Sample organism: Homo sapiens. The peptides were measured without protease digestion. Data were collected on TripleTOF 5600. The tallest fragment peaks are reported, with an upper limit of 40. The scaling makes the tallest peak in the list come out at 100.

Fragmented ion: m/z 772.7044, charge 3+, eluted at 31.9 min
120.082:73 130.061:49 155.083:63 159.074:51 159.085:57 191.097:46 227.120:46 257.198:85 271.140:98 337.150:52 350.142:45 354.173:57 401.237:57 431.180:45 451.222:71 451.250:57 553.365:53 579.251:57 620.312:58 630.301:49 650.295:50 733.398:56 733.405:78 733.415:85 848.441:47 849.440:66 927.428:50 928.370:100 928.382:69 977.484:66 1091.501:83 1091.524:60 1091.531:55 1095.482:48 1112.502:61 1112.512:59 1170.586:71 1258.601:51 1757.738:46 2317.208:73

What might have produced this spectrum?
  DAYDGKDYIALNEDLRSWTA, 99%

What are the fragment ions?
b(8) (928.370), y(9) (1091.501), y(8) (977.484), b(10) (1112.502), y(5) (620.312), y(6) (733.398), a(2) (159.074), y(11)-NH3 (1258.601), b(6) (650.295), b(10)-NH3 (1095.482), y(7) (848.441), y(2) (191.097), b(3) (350.142)

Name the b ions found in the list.
b3, b6, b8 and b10.

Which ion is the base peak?
The ion b(8) accounts for m/z 928.370: the first 8 residues (DAYDGKDY), charge 1+.

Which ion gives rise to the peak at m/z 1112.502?
It is b(10) at m/z 1112.502: the first 10 residues (DAYDGKDYIA), charge 1+.

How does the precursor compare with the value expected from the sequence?
Compared with the calculated m/z (772.6975), the error amounts to +9.0 ppm.